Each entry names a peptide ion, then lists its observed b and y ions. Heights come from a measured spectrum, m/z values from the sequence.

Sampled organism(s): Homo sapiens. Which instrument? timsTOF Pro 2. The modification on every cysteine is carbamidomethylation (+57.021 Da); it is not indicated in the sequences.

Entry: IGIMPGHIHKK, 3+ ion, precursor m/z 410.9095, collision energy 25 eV
275.208; 63 y2
284.197; 32 b3
331.708; 74 y5++
360.219; 51 y6++
408.746; 100 y7++
412.267; 26 y3
474.266; 31 y8++
525.351; 30 y4
559.319; 61 y10++
662.410; 18 y5
719.431; 63 y6
816.484; 28 y7
947.524; 8 y8

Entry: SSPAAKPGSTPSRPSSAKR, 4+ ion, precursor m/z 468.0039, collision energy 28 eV
323.188; 43 y6++
343.161; 32 b4
401.238; 48 y7++
493.281; 86 y9++
548.315; 15 y5
587.320; 38 y11++
615.831; 42 y12++
645.368; 24 y6
664.357; 100 y13++
728.405; 19 y14++
763.924; 58 y15++

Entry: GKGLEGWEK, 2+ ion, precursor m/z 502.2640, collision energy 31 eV
276.155; 100 y2
462.235; 13 y3
519.256; 47 y4
648.299; 31 y5
728.373; 71 b7
761.383; 17 y6
818.404; 92 y7
857.415; 59 b8

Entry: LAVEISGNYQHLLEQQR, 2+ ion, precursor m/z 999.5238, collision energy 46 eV
413.239; 100 b4
431.236; 16 y3
526.324; 87 b5
560.279; 18 y4
613.356; 38 b6
673.363; 82 y5
784.420; 72 b8
923.506; 39 y7
1328.671; 77 y10
1472.724; 82 y12
1567.812; 23 b14
1695.870; 98 b15

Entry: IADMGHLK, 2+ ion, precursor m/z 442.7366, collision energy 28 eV
260.197; 14 y2
300.155; 55 b3
397.256; 31 y3
454.277; 56 y4
585.318; 95 y5
625.276; 28 b6
700.345; 100 y6
738.360; 4 b7
771.382; 65 y7

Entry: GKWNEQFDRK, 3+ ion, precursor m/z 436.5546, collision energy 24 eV
303.214; 82 y2
372.203; 67 b3
418.241; 23 y3
561.770; 100 y8++
565.309; 40 y4
693.368; 49 y5
822.410; 19 y6
890.416; 12 b7
936.453; 20 y7

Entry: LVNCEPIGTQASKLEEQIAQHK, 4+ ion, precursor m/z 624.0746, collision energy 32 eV
284.172; 90 y2
483.267; 55 y4
487.233; 28 b4
491.751; 74 y8++
596.352; 85 y5
612.341; 74 y10++
616.276; 55 b5
655.857; 87 y11++
691.375; 55 y12++
724.410; 14 y6
755.405; 58 y13++
805.928; 64 y14++
826.413; 45 b7
834.439; 100 y15++
883.434; 13 b8
939.508; 29 y17++
982.495; 13 y8
984.482; 36 b9
1004.029; 69 y18++
1041.530; 27 b19++
1095.579; 29 y9
1310.706; 14 y11
1667.871; 14 y15

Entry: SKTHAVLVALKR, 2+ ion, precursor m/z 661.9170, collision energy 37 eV
216.134; 83 b2
317.182; 28 b3
454.241; 17 b4
487.335; 65 y4
525.278; 37 b5
586.404; 96 y5
624.346; 63 b6
699.488; 13 y6
737.430; 33 b7
798.556; 100 y7
836.499; 53 b8
869.593; 68 y8
1020.620; 13 b10
1107.700; 36 y10